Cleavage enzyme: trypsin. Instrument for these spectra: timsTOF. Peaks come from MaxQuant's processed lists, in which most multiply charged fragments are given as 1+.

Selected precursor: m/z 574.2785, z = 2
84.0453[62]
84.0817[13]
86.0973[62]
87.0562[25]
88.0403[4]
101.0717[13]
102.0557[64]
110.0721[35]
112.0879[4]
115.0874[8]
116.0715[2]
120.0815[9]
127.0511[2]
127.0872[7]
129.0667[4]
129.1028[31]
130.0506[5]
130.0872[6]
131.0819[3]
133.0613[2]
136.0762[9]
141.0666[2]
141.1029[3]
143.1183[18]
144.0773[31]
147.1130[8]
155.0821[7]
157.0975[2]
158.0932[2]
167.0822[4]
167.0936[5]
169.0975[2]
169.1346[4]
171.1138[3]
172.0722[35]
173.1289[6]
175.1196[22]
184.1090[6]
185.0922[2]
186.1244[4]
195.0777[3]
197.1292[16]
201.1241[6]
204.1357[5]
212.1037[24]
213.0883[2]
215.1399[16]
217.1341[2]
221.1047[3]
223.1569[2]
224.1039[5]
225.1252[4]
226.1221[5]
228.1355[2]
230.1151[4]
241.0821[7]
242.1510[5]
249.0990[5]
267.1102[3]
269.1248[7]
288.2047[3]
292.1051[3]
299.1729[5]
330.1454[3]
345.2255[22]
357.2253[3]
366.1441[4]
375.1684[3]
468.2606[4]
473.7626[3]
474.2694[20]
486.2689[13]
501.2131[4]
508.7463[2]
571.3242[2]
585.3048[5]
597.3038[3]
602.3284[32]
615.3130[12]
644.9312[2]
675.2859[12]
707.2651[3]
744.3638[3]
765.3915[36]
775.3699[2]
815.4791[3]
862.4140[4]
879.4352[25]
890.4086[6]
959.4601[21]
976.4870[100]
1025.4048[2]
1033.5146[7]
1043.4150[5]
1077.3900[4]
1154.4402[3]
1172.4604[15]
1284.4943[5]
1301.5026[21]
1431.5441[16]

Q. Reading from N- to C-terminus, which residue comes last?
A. Arginine, symbol R.

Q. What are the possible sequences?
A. (cam)-GGPNYQEGLR (highly likely)

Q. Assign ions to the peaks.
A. 976.4870: y8; 102.0557: E immonium; 84.0453: E-H2O immonium; 86.0973: L/I immonium; 765.3915: y6; 172.0722: b2; 602.3284: y5; 144.0773: a2; 879.4352: y7; 87.0562: a1; 212.1037: PN internal; 345.2255: y3; 175.1196: y1; 959.4601: y8-NH3; 474.2694: y4; 143.1183: GL-CO internal; 101.0717: Q immonium; 136.0762: Y immonium; 155.0821: GP internal; 1033.5146: y9; 269.1248: b3; 127.0872: GP-CO internal; 184.1090: PN-CO internal; 585.3048: y5-NH3; 366.1441: b4-NH3; 862.4140: y7-NH3; 112.0879: R-NH3 immonium; 288.2047: y2; 171.1138: GL internal; 375.1684: PNY internal; 158.0932: y1-NH3; 508.7463: y9-NH3++

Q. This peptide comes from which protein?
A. ATP-citrate synthase (Acly, Q91V92), residues 380 to 389.

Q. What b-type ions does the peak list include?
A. b2 and b3.

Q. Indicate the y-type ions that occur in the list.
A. y1, y2, y3, y4, y5, y6, y7, y8 and y9.

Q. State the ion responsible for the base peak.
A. m/z 976.4870 = y8; the last 8 residues (PNYQEGLR), charge 1+.